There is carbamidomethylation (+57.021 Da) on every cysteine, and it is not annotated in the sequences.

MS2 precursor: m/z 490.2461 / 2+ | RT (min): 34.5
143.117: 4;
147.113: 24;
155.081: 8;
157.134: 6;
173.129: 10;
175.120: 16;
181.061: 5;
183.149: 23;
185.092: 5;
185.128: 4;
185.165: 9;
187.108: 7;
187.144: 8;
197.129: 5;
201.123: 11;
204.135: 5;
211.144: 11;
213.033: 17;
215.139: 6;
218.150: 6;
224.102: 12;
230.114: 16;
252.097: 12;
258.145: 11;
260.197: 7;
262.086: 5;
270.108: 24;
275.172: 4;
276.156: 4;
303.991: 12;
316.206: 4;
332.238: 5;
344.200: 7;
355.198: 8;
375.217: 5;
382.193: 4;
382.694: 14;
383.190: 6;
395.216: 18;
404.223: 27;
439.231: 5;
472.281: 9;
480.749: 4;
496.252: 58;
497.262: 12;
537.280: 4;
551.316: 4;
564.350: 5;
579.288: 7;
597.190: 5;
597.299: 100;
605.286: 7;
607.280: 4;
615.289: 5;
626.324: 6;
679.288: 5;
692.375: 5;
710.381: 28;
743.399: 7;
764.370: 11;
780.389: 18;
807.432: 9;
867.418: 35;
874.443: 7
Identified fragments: 175.120 is y1 +R | 439.231 is y3 +TY | 496.252 is y4 +G | 597.299 is y5 +T | 710.381 is y6 +L | 807.432 is y7 +P | 404.223 is y7^2 | 270.108 is b3 +DGP | 383.190 is b4 +L | 579.288 is y5-H2O | 692.375 is y6-H2O | 395.216 is y7-H2O^2 | 252.097 is b3-H2O | 355.198 is a4 | 155.081 is internal GP | 183.149 is internal PL-CO | 187.144 is internal LT-CO | 197.129 is internal LT-H2O | 211.144 is internal PL | 215.139 is internal LT
Interpretation: DGPLTGTYR (prob. 99%)
PTMs: none | Molecular formula: C42H66N12O15 | Theoretical neutral mass: 978.4771 Da | Precursor error: +0.6 ppm | Protein match: Carbonic anhydrase 2 (CA2, P00921) | Species: Bos taurus | Measured neutral mass: 978.478 Da | Residues whose order the peaks leave open: D1-G2, T7-Y8

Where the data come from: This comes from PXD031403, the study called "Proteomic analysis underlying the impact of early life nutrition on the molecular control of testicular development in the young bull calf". Species: Bos taurus. Recorded for this sample: material: testes parenchyma. Protease for the digest: trypsin. The spectra come from Q Exactive, and fragmentation was by HCD.